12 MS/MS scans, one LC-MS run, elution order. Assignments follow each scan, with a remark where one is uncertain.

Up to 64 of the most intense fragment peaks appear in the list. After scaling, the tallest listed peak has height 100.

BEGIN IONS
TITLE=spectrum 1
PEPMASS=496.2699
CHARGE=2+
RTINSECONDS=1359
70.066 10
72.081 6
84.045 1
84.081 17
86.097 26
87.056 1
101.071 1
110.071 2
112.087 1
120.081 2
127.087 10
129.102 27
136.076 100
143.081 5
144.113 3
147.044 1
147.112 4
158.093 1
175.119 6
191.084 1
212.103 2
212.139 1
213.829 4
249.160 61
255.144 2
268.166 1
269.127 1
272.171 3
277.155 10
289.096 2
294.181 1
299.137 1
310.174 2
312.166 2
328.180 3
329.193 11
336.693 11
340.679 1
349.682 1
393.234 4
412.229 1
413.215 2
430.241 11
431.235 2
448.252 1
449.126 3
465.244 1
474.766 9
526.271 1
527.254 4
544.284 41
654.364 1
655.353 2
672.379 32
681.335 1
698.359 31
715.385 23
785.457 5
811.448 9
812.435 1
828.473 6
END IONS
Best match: (+43.01)-YLKNTGPR
Posterior probability: 0.55
Other candidates: YLK(+43.01)NTGPR (0.30)
Localization is not certain.
Species: Dreissena polymorpha
Interpreted peaks (top candidate): {"Y immonium": 136.076, "y5": 544.284, "y6": 672.379, "L/I immonium": 86.097, "K-NH3 immonium": 84.081, "y4": 430.241, "y3": 329.193, "y6²⁺": 336.693, "P immonium": 70.066, "y1": 175.119, "y7": 785.457, "y5-NH3": 527.254, "y7²⁺": 393.234, "y2": 272.171, "y6-NH3²⁺": 328.180, "y2-NH3": 255.144, "y4-NH3": 413.215, "y3-NH3": 312.166, "y6-NH3": 655.353, "N immonium": 87.056, "b3": 448.252, "y5-H2O": 526.271, "R-NH3 immonium": 112.087, "y4-H2O": 412.229, "y1-NH3": 158.093, "y6-H2O": 654.364}

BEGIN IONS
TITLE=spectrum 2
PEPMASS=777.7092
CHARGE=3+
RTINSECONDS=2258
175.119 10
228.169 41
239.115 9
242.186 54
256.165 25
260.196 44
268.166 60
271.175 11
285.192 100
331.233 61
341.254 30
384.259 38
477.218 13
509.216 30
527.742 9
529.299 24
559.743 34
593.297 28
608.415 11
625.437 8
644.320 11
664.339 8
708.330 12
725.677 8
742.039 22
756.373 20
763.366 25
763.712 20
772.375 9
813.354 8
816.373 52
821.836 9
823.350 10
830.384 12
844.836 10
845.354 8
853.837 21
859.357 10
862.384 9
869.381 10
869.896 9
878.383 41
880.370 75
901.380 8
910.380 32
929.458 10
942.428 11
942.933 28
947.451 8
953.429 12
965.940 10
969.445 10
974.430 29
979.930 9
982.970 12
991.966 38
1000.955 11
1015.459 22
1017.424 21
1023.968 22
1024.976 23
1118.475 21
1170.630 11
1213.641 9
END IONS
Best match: IK(+43.01)VKLESQEDTHGDDM(+15.99)DALK
Posterior probability: 0.70
Other candidates: (+43.01)-IKVKLESQEDTHGDDM(+15.99)DALK (0.15)
Localization is not certain.
Species: Dreissena polymorpha
Interpreted peaks (top candidate): {"b2": 285.192, "y8": 880.370, "y3": 331.233, "b2-NH3": 268.166, "y2-H2O": 242.186, "y8-CH4SO": 816.373, "y2": 260.196, "VK internal": 228.169, "y16-CH4SO²⁺": 878.383, "b3": 384.259, "y18-CH4SO²⁺": 991.966, "y10²⁺": 559.743, "y16²⁺": 910.380, "y9²⁺": 509.216, "VKL internal": 341.254, "y17²⁺": 974.430, "y5": 593.297, "y5-CH4SO": 529.299, "y18-NH3²⁺": 1015.459, "y18²⁺": 1023.968, "y9": 1017.424, "y10": 1118.475, "y15²⁺": 853.837, "parent-CH4SO³⁺": 756.373, "y9-CH4SO²⁺": 477.218, "y9-CH4SO": 953.429, "y6": 708.330, "K(+43.01)V internal": 271.175, "b5-NH3": 608.415, "y17-CH4SO²⁺": 942.428, "y6-CH4SO": 644.320, "b17²⁺": 1000.955, "y15-H2O²⁺": 844.836, "y7": 823.350, "b10": 1213.641, "TH internal": 239.115, "y10-CH4SO²⁺": 527.742, "y16-H2O²⁺": 901.380, "b5": 625.437}

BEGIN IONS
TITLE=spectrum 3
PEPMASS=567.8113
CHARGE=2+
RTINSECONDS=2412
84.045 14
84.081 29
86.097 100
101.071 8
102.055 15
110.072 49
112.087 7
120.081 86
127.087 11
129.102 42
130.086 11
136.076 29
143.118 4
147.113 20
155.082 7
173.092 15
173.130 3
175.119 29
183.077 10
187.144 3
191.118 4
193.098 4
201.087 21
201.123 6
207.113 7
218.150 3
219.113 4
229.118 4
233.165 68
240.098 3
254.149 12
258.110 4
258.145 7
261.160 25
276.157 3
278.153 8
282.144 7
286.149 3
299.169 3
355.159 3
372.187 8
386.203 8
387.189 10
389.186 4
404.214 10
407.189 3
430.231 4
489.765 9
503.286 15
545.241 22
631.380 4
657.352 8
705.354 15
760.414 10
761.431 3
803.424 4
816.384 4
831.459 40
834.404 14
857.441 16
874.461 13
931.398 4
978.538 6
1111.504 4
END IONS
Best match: none found

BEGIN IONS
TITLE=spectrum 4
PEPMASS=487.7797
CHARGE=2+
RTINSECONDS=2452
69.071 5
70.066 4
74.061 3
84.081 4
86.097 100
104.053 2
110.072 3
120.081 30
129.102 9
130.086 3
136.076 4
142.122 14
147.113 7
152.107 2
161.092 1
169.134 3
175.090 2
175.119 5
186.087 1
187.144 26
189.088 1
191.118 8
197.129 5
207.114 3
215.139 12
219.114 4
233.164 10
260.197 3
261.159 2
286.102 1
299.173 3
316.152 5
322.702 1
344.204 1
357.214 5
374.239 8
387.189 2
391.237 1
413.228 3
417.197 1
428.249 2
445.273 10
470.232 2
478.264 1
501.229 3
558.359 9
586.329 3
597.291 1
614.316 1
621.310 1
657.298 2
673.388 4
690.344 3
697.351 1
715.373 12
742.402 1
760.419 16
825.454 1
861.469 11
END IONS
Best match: ITSDIANLK
Posterior probability: 0.75
Other candidates: nothing close
Interpreted peaks: {"L/I immonium": 86.097, "a2": 187.144, "y7": 760.419, "b2": 215.139, "y8": 861.469, "y4": 445.273, "y5": 558.359, "y1-H2O": 129.102, "y3": 374.239, "y1": 147.113, "b2-H2O": 197.129, "y3-NH3": 357.214, "SDI internal": 316.152, "K-NH3 immonium": 84.081, "y6": 673.388, "y1-NH3": 130.086, "T immonium": 74.061, "IAN internal": 299.173, "y2": 260.197, "y4-NH3": 428.249, "SDIA internal": 387.189, "y7-H2O": 742.402, "TS internal": 189.088, "b4": 417.197, "TS-CO internal": 161.092, "b7-H2O": 697.351, "AN internal": 186.087}

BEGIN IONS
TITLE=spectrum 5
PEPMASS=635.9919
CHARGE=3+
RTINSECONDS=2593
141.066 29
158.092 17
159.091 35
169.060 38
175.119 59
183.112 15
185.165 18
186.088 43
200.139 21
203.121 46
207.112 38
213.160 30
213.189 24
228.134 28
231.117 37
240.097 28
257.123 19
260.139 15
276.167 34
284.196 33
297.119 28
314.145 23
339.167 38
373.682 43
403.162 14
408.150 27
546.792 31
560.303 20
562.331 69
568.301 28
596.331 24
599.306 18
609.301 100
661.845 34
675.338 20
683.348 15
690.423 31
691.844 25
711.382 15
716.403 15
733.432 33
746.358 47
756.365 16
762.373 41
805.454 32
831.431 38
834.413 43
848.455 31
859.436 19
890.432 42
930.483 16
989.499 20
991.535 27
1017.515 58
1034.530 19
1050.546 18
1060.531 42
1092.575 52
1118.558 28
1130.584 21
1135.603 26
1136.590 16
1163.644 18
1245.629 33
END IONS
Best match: no confident match

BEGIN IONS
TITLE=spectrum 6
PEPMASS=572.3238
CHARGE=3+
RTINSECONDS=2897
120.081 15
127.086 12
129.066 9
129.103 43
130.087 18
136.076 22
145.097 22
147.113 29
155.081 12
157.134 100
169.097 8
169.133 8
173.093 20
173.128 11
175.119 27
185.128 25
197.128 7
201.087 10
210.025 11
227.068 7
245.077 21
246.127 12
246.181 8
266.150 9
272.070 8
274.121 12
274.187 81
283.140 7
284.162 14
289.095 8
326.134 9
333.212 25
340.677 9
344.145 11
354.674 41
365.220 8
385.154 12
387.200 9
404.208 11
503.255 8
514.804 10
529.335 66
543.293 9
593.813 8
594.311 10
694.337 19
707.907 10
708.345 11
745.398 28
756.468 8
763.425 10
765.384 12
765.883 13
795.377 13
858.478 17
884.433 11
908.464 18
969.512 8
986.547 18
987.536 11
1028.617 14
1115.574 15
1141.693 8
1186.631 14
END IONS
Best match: ATQC(+57.02)LLSK(+57.02)NIPVSVK
Posterior probability: 0.75
Other candidates: nothing close
Interpreted peaks: {"y5": 529.335, "y1-H2O": 129.103, "y1": 147.113, "y3": 333.212, "a2": 145.097, "b2": 173.093, "y1-NH3": 130.087, "b10": 1186.631, "y9": 1028.617, "PVS internal": 284.162, "b2-H2O": 155.081, "b10²⁺ M+1": 594.311, "y12²⁺": 707.907, "y9²⁺": 514.804, "y13-NH3²⁺": 763.425, "PVS-H2O internal": 266.150, "SK(+57.02)N internal": 387.200, "b10²⁺": 593.813, "y10": 1141.693, "y2": 246.181, "y7": 756.468, "b3-H2O": 283.140}

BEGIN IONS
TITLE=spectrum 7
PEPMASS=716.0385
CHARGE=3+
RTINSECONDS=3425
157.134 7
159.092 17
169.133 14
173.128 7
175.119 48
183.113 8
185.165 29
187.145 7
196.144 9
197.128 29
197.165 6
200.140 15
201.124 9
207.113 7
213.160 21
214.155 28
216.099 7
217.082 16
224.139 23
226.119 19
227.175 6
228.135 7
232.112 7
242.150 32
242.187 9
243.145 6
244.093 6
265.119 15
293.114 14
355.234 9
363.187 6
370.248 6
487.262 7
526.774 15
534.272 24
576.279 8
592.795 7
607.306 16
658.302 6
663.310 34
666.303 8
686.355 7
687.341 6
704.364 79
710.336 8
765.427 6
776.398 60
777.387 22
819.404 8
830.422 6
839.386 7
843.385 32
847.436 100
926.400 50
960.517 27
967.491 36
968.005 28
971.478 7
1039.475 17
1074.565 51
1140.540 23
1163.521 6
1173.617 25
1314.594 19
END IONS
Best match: KLQDENDKVNIAIEVMER via the M+2 peak
Posterior probability: 0.99
Other candidates: nothing close
Modifications: none | Species: Dreissena polymorpha
Interpreted peaks: {"y7": 847.436, "y6": 776.398, "y9": 1074.565, "y1": 175.119, "y5": 663.310, "b7": 843.385, "y8": 960.517, "y10": 1173.617, "y4": 534.272, "b9-H2O²⁺": 526.774, "b2": 242.187, "b10²⁺": 592.795, "b8": 971.478, "y14²⁺": 830.422, "b3": 370.248}

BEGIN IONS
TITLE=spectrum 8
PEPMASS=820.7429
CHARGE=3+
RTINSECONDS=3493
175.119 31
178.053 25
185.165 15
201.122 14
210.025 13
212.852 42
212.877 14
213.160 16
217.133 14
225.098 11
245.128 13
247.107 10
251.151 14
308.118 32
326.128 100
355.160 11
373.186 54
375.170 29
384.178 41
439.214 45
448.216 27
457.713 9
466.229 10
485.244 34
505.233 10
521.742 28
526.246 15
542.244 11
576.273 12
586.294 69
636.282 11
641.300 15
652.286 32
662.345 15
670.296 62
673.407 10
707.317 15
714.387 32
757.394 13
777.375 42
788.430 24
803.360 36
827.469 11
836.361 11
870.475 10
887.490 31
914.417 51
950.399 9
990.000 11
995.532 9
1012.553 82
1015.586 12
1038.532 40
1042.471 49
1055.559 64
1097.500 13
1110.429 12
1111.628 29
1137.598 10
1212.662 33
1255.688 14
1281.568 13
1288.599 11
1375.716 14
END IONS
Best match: unassigned

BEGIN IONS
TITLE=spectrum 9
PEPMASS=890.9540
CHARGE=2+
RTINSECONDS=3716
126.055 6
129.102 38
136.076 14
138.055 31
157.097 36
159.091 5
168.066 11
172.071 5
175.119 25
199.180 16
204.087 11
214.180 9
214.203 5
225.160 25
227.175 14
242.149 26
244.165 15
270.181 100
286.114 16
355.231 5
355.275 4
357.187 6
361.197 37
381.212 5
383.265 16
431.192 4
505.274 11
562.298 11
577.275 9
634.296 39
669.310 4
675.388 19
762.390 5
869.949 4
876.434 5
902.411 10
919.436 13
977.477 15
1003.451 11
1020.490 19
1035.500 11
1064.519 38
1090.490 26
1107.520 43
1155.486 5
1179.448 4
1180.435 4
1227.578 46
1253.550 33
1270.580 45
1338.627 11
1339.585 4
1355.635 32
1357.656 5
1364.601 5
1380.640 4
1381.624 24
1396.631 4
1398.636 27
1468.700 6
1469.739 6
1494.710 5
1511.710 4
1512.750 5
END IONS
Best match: GVLLQYSTNK(+43.01)GSEWR
Posterior probability: 0.85
Other candidates: nothing close
Modifications: carbamylation on K10 | Species: Dreissena polymorpha
Interpreted peaks: {"b3": 270.181, "y10": 1270.580, "y9": 1107.520, "y5": 634.296, "a2": 129.102, "y2": 361.197, "b2": 157.097, "y10-NH3": 1253.550, "y11": 1398.636, "LQ internal": 242.149, "y9-NH3": 1090.490, "y1": 175.119, "y11-NH3": 1381.624, "y8": 1020.490, "b4": 383.265, "LL-CO internal": 199.180, "Y immonium": 136.076, "LL internal": 227.175, "y7": 919.436, "y8-NH3": 1003.451, "y7-NH3": 902.411, "y4": 577.275, "LLQ internal": 355.231, "W immonium": 159.091, "y12-NH3": 1494.710, "y11-H2O": 1380.640, "y12": 1511.710}

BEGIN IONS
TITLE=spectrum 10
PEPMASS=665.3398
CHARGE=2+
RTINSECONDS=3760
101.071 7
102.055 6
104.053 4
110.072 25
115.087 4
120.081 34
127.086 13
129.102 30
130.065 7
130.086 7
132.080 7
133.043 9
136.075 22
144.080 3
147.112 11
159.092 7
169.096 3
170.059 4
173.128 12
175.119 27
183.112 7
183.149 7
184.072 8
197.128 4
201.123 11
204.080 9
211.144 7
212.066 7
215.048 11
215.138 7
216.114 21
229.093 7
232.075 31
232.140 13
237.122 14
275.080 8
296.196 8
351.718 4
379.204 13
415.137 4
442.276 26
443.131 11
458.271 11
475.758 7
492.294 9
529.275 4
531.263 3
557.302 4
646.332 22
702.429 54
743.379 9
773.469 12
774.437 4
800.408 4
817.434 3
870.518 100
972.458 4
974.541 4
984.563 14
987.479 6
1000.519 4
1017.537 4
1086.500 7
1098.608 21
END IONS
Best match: AC(+57.02)NNPAPLLFGR
Posterior probability: 0.75
Other candidates: nothing close
Interpreted peaks: {"y8": 870.518, "y6": 702.429, "F immonium": 120.081, "b2": 232.075, "y1": 175.119, "y10": 1098.608, "y9": 984.563, "y2": 232.140, "y3": 379.204, "y7": 773.469, "b4-NH3": 443.131, "a2": 204.080, "C(cam) immonium": 133.043, "y4": 492.294, "C(+57.02)N internal": 275.080, "NN internal": 229.093, "PL-CO internal": 183.149, "PL internal": 211.144, "y6²⁺": 351.718, "PA internal": 169.096}

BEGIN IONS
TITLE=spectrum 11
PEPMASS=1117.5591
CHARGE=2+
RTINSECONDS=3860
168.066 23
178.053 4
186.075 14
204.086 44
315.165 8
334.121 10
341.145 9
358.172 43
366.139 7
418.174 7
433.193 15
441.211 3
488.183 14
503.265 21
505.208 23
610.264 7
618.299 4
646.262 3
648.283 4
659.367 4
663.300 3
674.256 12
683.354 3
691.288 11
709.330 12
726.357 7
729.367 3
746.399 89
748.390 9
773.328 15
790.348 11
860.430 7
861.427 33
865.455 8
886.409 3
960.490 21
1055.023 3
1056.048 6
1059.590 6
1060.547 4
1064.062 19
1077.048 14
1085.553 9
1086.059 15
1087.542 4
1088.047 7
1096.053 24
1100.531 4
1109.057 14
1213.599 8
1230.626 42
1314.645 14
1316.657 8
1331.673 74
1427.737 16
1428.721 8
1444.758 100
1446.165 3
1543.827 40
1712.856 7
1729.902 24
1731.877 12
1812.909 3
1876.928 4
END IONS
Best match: DAK(+43.01)M(+15.99)WVLTNGVVDSRPC(+57.02)VK
Posterior probability: 0.85
Other candidates: nothing close
Modifications: carbamylation on K3, oxidation on M4 and carbamidomethylation on C17
Interpreted peaks: {"y13": 1444.758, "y6": 746.399, "y12": 1331.673, "b3": 358.172, "y11": 1230.626, "y14": 1543.827, "y7": 861.427, "y15": 1729.902, "b4": 505.208, "y4": 503.265, "y8": 960.490, "y13-NH3": 1427.737, "b6-NH3": 773.328, "parent-CH4SO²⁺ M+1": 1086.059, "M(+15.99)WV internal": 433.193, "b4-NH3": 488.183, "y12-NH3": 1314.645, "b5-NH3": 674.256, "b5": 691.288, "b6": 790.348, "M(+15.99)W internal": 334.121, "parent-CH4SO²⁺": 1085.553, "b3-NH3": 341.145, "y15²⁺": 865.455, "y11-NH3": 1213.599, "b6-CH4SO": 726.357, "y16": 1876.928, "y5": 659.367, "y6-NH3": 729.367, "b4-CH4SO": 441.211, "b7-NH3": 886.409}

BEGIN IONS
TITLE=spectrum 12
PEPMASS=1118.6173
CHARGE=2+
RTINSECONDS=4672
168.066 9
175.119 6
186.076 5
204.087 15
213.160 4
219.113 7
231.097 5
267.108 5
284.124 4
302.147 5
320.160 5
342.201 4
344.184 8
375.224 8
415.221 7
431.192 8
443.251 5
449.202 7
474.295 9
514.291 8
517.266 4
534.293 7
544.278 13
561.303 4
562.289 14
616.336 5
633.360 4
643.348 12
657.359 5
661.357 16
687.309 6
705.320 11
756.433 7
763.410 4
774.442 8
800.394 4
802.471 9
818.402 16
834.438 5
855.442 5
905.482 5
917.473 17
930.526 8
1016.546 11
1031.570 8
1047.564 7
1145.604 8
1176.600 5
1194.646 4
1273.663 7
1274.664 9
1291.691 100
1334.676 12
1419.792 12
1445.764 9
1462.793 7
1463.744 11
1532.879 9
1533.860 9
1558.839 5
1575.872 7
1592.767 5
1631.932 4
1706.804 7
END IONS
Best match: FATELVLK(+43.01)PYTGASQIVVEK
Posterior probability: 0.90
Other candidates: nothing close
Modifications: carbamylation on K8 | Species: Dreissena polymorpha
Interpreted peaks: {"y12": 1291.691, "b6": 661.357, "b5": 562.289, "b5-H2O": 544.278, "b6-H2O": 643.348, "y12-NH3": 1274.664, "y4": 474.295, "y13-NH3": 1445.764, "y7": 802.471, "b7": 774.442, "y9": 930.526, "b4-H2O": 431.192, "y10": 1031.570, "TEL internal": 344.184, "y3": 375.224, "b2": 219.113, "y14": 1575.872, "b4": 449.202, "ATEL internal": 415.221, "y13": 1462.793, "a5": 534.293, "b7-H2O": 756.433, "y12-H2O": 1273.663, "y14-NH3": 1558.839, "TELV internal": 443.251, "TE internal": 231.097, "b3": 320.160, "b3-H2O": 302.147, "a6": 633.360, "LV internal": 213.160, "y11": 1194.646, "ELV internal": 342.201}

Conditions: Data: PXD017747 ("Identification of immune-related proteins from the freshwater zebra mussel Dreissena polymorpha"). The analysed material came from Dreissena polymorpha. Proteins were digested with trypsin. The instrument was Q Exactive HF.